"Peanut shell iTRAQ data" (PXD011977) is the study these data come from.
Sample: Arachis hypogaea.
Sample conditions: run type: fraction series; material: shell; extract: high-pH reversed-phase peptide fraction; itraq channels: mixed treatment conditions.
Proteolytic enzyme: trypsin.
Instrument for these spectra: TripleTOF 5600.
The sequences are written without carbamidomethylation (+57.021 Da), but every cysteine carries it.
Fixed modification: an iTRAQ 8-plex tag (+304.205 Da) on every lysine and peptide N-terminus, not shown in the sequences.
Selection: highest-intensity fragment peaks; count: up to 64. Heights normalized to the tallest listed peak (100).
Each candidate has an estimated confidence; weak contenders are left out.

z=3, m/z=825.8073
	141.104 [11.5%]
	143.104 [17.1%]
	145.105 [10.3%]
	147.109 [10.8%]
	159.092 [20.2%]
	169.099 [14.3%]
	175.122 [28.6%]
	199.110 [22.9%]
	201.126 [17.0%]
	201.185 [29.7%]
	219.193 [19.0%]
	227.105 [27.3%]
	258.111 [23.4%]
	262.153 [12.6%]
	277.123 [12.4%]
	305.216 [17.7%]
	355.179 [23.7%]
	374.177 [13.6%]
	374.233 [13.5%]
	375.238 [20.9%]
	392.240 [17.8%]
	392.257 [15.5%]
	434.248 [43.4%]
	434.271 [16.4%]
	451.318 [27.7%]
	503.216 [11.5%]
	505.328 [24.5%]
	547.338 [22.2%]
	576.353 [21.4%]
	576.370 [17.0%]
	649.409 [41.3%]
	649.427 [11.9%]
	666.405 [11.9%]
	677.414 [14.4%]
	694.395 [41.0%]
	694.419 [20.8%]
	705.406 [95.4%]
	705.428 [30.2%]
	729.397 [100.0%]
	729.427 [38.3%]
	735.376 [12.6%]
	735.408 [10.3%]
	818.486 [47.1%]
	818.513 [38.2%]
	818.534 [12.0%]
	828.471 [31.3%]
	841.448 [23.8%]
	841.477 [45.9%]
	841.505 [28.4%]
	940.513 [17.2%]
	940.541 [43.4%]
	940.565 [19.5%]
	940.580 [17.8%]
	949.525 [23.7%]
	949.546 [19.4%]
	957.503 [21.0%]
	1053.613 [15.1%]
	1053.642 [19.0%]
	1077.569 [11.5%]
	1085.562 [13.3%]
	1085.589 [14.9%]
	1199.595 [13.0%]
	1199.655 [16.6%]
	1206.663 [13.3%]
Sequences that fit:
#1 ELFFVLVTPEFEAPTK: 99%
Mods: only the fixed ones; Share of listed intensity explained: 17%; Bond coverage: 8 of 15; Stretches of unproven order: V7-A13, P14-T15
Annotation:
451.32 y1
649.43 y3
434.25 b1
547.34 b2
694.42 b3
841.48 b4
940.54 b5
1053.64 b6
666.41 a3
305.22 whole tag
Probably co-isolated: SLAELMQEANQEVPAWLSR (3+), giving y2 262.15, y3 375.24, b2 505.33, b3 576.37, b4 705.41, y7 828.47